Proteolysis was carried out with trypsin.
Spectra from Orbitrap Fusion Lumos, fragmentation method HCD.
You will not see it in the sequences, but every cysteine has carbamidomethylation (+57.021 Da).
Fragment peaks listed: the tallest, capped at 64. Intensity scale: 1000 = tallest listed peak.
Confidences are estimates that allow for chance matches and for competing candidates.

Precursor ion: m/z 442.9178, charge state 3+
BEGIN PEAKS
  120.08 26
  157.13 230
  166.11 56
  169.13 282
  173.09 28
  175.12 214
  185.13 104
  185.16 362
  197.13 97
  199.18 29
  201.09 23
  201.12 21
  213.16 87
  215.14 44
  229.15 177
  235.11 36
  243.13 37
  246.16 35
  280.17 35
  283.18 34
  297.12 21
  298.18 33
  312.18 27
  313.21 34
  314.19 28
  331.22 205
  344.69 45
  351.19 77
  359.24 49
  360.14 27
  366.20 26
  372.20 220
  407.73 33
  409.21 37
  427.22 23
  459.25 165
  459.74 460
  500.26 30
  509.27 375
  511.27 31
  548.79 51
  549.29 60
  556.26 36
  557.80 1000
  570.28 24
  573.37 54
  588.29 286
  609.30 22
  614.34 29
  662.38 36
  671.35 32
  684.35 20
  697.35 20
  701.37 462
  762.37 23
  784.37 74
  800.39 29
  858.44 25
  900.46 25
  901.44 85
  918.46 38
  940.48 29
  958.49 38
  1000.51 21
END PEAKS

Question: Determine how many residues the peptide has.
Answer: 11 amino acid residues.

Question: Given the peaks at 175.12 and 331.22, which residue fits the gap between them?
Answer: The spacing comes out at 156.10. That corresponds to arginine (R), residue mass 156.10.

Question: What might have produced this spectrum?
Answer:
- VLPVTEEIDRR, firm, 99%

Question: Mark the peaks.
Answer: 175.12 (y1 +R); 331.22 (y2 +R); 166.11 (y2^2+); 280.17 (y4^2+ +ID); 344.69 (y5^2+ +E); 409.21 (y6^2+ +E); 918.46 (y7 +T); 459.74 (y7^2+); 509.27 (y8^2+ +V); 557.80 (y9^2+ +P); 372.20 (y9^3+); 614.34 (y10^2+ +L); 213.16 (b2 +VL); 314.19 (y2-17); 671.35 (y5-17); 800.39 (y6-17); 900.46 (y7-18); 901.44 (y7-17); 1000.51 (y8-17); 500.26 (y8-18^2+); 548.79 (y9-18^2+); 549.29 (y9-17^2+); 185.16 (a2); 169.13 (PV-28 internal); 197.13 (PV internal); 201.12 (VT internal); 215.14 (EI-28 internal); 243.13 (EI internal); 298.18 (PVT internal); 360.14 (TEE internal); 427.22 (PVTE internal); 556.26 (PVTEE internal)